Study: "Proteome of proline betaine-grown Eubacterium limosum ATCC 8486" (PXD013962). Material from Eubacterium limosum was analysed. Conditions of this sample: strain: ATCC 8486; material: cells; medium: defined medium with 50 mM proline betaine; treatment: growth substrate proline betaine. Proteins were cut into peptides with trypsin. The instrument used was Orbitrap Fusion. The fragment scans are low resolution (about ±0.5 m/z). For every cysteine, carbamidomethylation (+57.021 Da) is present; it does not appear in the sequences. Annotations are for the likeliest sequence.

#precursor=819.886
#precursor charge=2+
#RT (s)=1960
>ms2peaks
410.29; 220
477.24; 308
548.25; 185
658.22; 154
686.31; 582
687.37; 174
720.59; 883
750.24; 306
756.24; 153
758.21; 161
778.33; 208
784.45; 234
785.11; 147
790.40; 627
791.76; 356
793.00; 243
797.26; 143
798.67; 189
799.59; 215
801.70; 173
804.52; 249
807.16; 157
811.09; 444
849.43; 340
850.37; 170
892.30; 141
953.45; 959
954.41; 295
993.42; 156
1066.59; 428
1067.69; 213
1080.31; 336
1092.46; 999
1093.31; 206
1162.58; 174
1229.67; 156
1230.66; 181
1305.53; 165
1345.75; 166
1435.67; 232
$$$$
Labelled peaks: y4 at 477.24, y5 +A at 548.25, y7 +NQ at 790.40, y8 +Y at 953.45, y9 +L at 1066.59, y10 +Y at 1229.67, b3 +FFD at 410.29, b5 +YL at 686.31, b6 +Y at 849.43, b9 +NQA at 1162.58, b11 +CL at 1435.67, b10-NH3 at 1305.53, p-H2O²⁺ at 811.09, b5+i at 687.37, b6+i at 850.37, y8+i at 954.41, y9+i at 1067.69
Possible sequences:
1) FFDYLYNQACLGK - 0.99
PTMs: only the fixed ones
Monoisotopic mass: 1637.7548 Da
Matched intensity: 48%
Bonds covered: 7 of 12
Stretches of unproven order: F1-D3, N7-Q8, C10-L11, G12-K13